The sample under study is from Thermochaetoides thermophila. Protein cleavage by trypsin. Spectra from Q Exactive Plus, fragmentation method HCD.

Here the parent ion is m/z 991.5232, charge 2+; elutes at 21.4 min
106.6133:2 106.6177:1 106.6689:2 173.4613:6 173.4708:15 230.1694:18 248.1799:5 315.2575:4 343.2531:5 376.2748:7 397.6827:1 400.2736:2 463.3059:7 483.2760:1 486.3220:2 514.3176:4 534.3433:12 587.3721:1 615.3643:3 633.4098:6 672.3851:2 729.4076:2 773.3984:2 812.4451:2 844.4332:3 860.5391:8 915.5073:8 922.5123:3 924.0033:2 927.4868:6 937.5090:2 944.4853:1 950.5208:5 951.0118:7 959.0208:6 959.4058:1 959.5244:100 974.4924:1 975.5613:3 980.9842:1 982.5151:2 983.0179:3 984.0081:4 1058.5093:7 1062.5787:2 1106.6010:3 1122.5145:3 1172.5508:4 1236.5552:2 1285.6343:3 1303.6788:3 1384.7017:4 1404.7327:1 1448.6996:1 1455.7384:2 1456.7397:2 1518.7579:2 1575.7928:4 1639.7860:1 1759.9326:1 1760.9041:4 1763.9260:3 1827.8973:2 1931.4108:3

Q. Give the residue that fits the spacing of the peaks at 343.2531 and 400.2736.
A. Here the gap is 57.0205, a match for glycine (G) with its residue mass of 57.0215.

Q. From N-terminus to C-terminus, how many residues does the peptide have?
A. A total of 15 residues.

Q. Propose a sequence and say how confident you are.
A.
- [+229.1629]-IGNTGGM[+15.9949]MDNIVASK[+229.1629] 95%

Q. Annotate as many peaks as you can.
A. tag ion = 230.1694; a1 = 315.2575; b1 = 343.2531; y1 = 376.2748; b2 = 400.2736; y2 = 463.3059; a3 = 486.3220; b3 = 514.3176; y3 = 534.3433; a4 = 587.3721; b4 = 615.3643; y4 = 633.4098; b5 = 672.3851; b6 = 729.4076; b7-CH4SO = 812.4451; y6 = 860.5391; parent-CH4SO++ = 959.5244; y7 = 975.5613; parent-H2O++ = 982.5151; parent-NH3++ = 983.0179; b9-CH4SO = 1058.5093; y8 = 1106.6010; b9 = 1122.5145; b10-CH4SO = 1172.5508; b10 = 1236.5552; b11-CH4SO = 1285.6343; y11-CH4SO = 1303.6788; b12-CH4SO = 1384.7017; y12-CH4SO = 1404.7327; b12 = 1448.6996; b13-CH4SO = 1455.7384; b13-CH4SO isotope = 1456.7397; y14-CH4SO = 1575.7928; y14 = 1639.7860

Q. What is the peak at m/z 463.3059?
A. m/z 463.3059 is y2: the last 2 residues (SK), charge 1+.